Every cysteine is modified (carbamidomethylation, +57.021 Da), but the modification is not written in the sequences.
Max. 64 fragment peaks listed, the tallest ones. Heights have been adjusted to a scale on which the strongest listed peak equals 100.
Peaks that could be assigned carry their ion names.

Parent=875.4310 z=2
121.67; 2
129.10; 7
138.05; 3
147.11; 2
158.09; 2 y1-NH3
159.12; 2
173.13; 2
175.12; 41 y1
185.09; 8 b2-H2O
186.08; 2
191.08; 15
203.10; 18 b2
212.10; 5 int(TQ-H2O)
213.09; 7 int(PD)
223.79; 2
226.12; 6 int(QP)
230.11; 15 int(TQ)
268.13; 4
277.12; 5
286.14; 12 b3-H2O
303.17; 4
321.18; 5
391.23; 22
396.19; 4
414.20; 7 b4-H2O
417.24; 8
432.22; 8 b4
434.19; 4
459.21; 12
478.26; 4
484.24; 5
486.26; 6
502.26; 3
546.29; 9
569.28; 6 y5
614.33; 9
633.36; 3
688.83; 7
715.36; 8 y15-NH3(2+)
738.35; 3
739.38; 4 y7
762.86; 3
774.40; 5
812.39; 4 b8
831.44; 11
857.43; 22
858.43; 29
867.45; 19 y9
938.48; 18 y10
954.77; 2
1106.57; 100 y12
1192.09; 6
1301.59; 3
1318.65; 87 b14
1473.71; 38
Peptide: TTTQPDPAAGAAVHAADR, firm, 99%
Modifications: none
Molecular formula: C72H116N24O27
Theoretical neutral mass: 1748.8442 Da
Mass error: +1.9 ppm
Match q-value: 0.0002
Protein match: 5-aminovalerate aminotransferase DavT (davT2, A0ABY3Z3T2)
Position in protein: 2-19
Precursor neutral mass: 1748.847 Da
Order not shown by the fragments: T3-Q4, P5-D6, P7-A8, G10-A11, A12-V13, A15-D17

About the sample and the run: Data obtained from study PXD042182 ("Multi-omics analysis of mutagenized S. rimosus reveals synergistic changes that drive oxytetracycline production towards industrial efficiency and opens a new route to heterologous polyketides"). This one is from Streptomyces rimosus subsp. rimosus. Sample details: material: cells. Enzymatic digestion was performed using trypsin. The instrument in this experiment was Q Exactive HF. Multiply charged fragments may be listed at their singly charged m/z, since the data were charge-deconvoluted.